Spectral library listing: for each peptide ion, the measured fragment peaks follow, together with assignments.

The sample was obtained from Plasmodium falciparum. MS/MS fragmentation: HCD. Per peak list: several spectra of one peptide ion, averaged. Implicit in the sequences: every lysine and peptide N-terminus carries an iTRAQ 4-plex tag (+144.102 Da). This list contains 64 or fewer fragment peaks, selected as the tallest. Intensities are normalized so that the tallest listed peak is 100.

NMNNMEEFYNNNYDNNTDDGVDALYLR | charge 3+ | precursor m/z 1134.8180
- 102.055=12 immonium E
- 110.072=13
- 129.102=13
- 136.076=97 immonium Y
- 145.109=14 whole tag
- 175.119=49 y1
- 183.150=14
- 184.072=13
- 200.140=10
- 212.067=18
- 212.103=14
- 216.098=10 internal-NT
- 228.135=18
- 229.094=33 internal-NN
- 230.078=19 internal-DN
- 241.083=7 internal-EE-H2O
- 244.094=14
- 259.093=10 internal-EE
- 259.153=24 b1
- 278.114=14 internal-YN
- 283.144=8
- 288.204=30 y2
- 291.216=40
- 390.194=11 b2
- 451.268=73 y3
- 564.352=32 y4
- 618.281=82 b4
- 635.389=100 y5
- 721.326=14 a5
- 749.321=51 b5
- 750.416=57 y6
- 861.339=12 b6-NH3
- 878.364=56 b6
- 906.507=71 y8
- 990.380=16 b7-NH3
- 1007.407=79 b7
- 1021.534=36 y9
- 1136.566=29 y10
- 1154.475=34 b8
- 1237.608=20 y11
How sure: very strong